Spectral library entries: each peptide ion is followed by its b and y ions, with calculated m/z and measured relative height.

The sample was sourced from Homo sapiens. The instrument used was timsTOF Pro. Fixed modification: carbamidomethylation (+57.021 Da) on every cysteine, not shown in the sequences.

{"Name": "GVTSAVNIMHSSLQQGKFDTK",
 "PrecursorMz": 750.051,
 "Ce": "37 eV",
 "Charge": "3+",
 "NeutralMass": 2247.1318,
 "masses": [182.097, 510.256, 695.372, 753.872, 867.436, 916.970, 996.004, 1046.528],
 "heights": [9, 75, 91, 93, 70, 100, 12, 76],
 "annotation": ["y3(2+)", "y4", "y6", "y13(2+)", "y15(2+)", "y16(2+)", "y18(2+)", "y19(2+)"]}

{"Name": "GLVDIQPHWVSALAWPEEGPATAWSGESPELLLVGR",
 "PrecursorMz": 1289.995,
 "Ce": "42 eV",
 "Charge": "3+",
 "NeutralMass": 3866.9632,
 "masses": [444.293, 498.292, 557.377, 744.404, 885.970, 983.588, 1098.053, 1178.092, 1256.684, 1442.764],
 "heights": [34, 55, 41, 64, 100, 38, 81, 81, 83, 35],
 "annotation": ["y4", "b5", "y5", "b14(2+)", "b16(2+)", "y9", "y21(2+)", "b22(2+)", "y12", "y13"]}

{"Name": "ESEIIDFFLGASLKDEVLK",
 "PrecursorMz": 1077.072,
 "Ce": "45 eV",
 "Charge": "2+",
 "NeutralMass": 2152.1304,
 "masses": [346.124, 459.209, 488.308, 572.293, 603.335, 687.320, 834.388, 844.514, 931.546, 981.456, 1059.604, 1172.688],
 "heights": [70, 82, 61, 85, 100, 77, 47, 44, 68, 49, 46, 67],
 "annotation": ["b3", "b4", "y4", "b5", "y5", "b6", "b7", "y7", "y8", "b8", "y10", "y11"]}

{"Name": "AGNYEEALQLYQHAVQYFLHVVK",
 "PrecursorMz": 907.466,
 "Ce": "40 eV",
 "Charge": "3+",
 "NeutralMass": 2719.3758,
 "masses": [246.181, 482.309, 535.215, 566.829, 595.393, 664.257, 670.877, 735.294, 742.461, 816.438, 848.378, 872.980, 908.437, 937.010, 993.552, 1029.070, 1033.583, 1093.591, 1132.651, 1158.113],
 "heights": [68, 36, 85, 76, 52, 75, 6, 40, 62, 36, 28, 62, 91, 36, 55, 68, 32, 100, 23, 32],
 "annotation": ["y2", "y4", "b5", "y9(2+)", "y5", "b6", "y11(2+)", "b7", "y6", "y13(2+)", "b8", "y14(2+)", "b16(2+)", "y15(2+)", "y16(2+)", "y17(2+)", "y8", "y18(2+)", "y9", "y19(2+)"]}

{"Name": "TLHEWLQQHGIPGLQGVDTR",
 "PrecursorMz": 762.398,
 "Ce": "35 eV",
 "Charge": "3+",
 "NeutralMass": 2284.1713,
 "masses": [276.167, 352.198, 391.194, 471.754, 481.241, 547.283, 587.294, 615.804, 625.336, 667.320, 672.346, 675.342, 749.383, 805.926, 845.448, 869.955, 902.976, 908.462, 942.500, 948.000, 967.498, 1005.513, 1036.027, 1036.521, 1055.584, 1056.037],
 "heights": [71, 43, 55, 45, 71, 25, 10, 100, 45, 6, 74, 28, 38, 35, 39, 47, 39, 42, 72, 12, 56, 79, 59, 38, 30, 29],
 "annotation": ["y2", "b3", "y3", "y9(2+)", "b4", "y5", "b9(2+)", "b10(2+)", "y12(2+)", "b5", "b11(2+)", "y6", "b13(2+)", "b14(2+)", "y8", "b15(2+)", "y16(2+)", "b7", "y9", "b17(2+)", "y17(2+)", "b18(2+)", "y18(2+)", "b8", "y10", "b19(2+)"]}

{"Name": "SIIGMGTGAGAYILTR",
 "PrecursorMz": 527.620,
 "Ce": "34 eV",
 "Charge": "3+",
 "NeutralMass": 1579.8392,
 "masses": [276.167, 371.229, 389.251, 502.269, 502.335, 665.398, 717.360, 736.435, 793.457, 864.494, 921.515, 1079.519, 1079.584, 1210.625],
 "heights": [61, 15, 66, 26, 51, 100, 35, 30, 33, 70, 21, 44, 18, 35],
 "annotation": ["y2", "b4", "y3", "b5", "y4", "y5", "b8", "y6", "y7", "y8", "y9", "b12", "y11", "y12"]}

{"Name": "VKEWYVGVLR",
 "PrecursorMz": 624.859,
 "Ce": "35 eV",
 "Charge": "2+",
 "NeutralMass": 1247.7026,
 "masses": [357.213, 444.293, 543.293, 543.361, 706.425, 862.446, 892.504, 1021.547, 1149.641],
 "heights": [100, 41, 46, 85, 42, 36, 36, 34, 72],
 "annotation": ["b3", "y4", "b4", "y5", "y6", "b7", "y7", "y8", "y9"]}

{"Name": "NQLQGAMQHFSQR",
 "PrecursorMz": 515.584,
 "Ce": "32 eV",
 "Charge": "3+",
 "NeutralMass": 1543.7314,
 "masses": [303.178, 390.210, 531.251, 537.278, 674.337, 802.395, 933.436, 1061.495, 1189.553],
 "heights": [93, 87, 100, 89, 56, 82, 41, 75, 23],
 "annotation": ["y2", "y3", "y9(2+)", "y4", "y5", "y6", "y7", "y9", "y10"]}

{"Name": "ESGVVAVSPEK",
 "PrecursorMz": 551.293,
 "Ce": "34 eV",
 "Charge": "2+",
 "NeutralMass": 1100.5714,
 "masses": [276.155, 373.172, 543.277, 642.346, 729.378, 729.414, 826.430, 955.473],
 "heights": [68, 100, 48, 58, 53, 39, 67, 68],
 "annotation": ["y2", "b4", "b6", "b7", "b8", "y7", "b9", "b10"]}

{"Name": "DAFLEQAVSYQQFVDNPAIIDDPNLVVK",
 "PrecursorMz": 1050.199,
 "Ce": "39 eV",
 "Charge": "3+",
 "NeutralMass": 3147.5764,
 "masses": [334.140, 345.250, 447.224, 450.245, 576.266, 647.374, 669.429, 704.325, 704.396, 775.362, 784.456, 811.443, 874.430, 884.978, 899.483, 961.463, 1012.567, 1013.036, 1124.526, 1138.084, 1187.618, 1293.741, 1351.687, 1380.643, 1407.784],
 "heights": [52, 89, 22, 72, 41, 14, 44, 73, 18, 58, 36, 100, 36, 67, 46, 44, 63, 47, 42, 29, 50, 54, 67, 32, 10],
 "annotation": ["b3", "y3", "b4", "y8(2+)", "b5", "y12(2+)", "y6", "b6", "y13(2+)", "b7", "y7", "y15(2+)", "b8", "y16(2+)", "y8", "b9", "y9", "y18(2+)", "b10", "y20(2+)", "y21(2+)", "y12", "y24(2+)", "b12", "y13"]}